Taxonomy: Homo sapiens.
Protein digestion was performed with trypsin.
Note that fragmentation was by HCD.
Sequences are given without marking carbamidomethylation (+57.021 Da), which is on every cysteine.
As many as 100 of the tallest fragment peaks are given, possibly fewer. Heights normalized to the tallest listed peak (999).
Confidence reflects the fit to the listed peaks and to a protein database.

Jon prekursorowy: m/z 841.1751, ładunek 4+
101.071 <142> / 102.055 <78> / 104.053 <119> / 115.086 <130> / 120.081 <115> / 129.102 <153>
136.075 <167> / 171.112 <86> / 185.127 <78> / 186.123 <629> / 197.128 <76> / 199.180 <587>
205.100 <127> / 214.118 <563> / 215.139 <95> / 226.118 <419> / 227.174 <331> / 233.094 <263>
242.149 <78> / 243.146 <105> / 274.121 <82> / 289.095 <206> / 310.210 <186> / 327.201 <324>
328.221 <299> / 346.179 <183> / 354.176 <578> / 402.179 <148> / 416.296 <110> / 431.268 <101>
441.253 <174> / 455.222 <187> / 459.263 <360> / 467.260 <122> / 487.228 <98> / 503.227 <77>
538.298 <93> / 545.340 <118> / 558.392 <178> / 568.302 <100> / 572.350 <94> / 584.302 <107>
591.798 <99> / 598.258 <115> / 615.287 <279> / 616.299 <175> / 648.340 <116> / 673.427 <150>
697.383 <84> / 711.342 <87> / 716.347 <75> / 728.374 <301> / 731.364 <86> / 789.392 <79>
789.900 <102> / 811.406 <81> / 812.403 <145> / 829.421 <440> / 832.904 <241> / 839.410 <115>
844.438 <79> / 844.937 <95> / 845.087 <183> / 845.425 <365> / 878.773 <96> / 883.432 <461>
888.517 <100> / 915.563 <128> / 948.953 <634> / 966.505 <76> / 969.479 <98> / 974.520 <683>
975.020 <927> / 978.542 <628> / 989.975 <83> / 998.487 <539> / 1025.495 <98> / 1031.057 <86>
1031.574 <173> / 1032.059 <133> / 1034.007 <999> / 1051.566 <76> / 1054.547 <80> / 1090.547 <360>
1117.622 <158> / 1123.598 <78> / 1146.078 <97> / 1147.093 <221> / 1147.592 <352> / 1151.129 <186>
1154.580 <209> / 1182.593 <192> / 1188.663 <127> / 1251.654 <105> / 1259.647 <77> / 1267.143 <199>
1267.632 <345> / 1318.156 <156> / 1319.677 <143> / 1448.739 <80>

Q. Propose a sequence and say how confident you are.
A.
- NVLCGAITPQQIAVMTSEEMASDELKEIRK (almost certain, 99%)

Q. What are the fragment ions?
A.
- 101.07: Imm-Q
- 102.06: Imm-E
- 104.05: Imm-M
- 129.10: y1-H2O
- 171.11: internal-AV
- 185.13: internal-AI
- 186.12: a2
- 197.13: internal-IT-H2O
- 205.10: internal-MT-CO
- 214.12: b2
- 215.14: internal-IT
- 226.12: internal-PQ
- 233.09: internal-MT
- 242.15: internal-QI
- 274.12: internal-LC
- 289.10: internal-CGA
- 327.20: b3
- 354.18: internal-PQQ
- 402.18: internal-LCGA
- 416.30: y3
- 455.22: internal-TPQQ
- 467.26: internal-PQQI
- 487.23: b4
- 538.30: internal-PQQIA
- 545.34: y4
- 598.26: b6-NH3
- 615.29: b6
- 673.43: y5
- 711.34: b7-NH3
- 728.37: b7
- 789.39: y13 2+
- 789.90: y13 2+ iso1
- 811.41: b8-H2O
- 812.40: b8-NH3
- 829.42: b8
- 832.90: y14 2+
- 845.09: y22 3+
- 845.43: y22 3+ iso1
- 878.77: y23 3+
- 883.43: y15 2+
- 915.56: y7
- 948.95: y16 2+
- 989.98: y17-NH3 2+
- 998.49: y17 2+
- 1025.50: y18-NH3 2+
- 1034.01: y18 2+
- 1090.55: y19 2+
- 1117.62: y9
- 1154.58: y20 2+
- 1182.59: b11
- 1188.66: y10
- 1267.14: y22 2+
- 1448.74: y12
Likely co-fragmented peptide: IITMLPTSINAIEAYSGANGILKK (3+, m/z 840.13): b2 227.17, b3 328.22, b4 459.26, y5 558.39, b5 572.35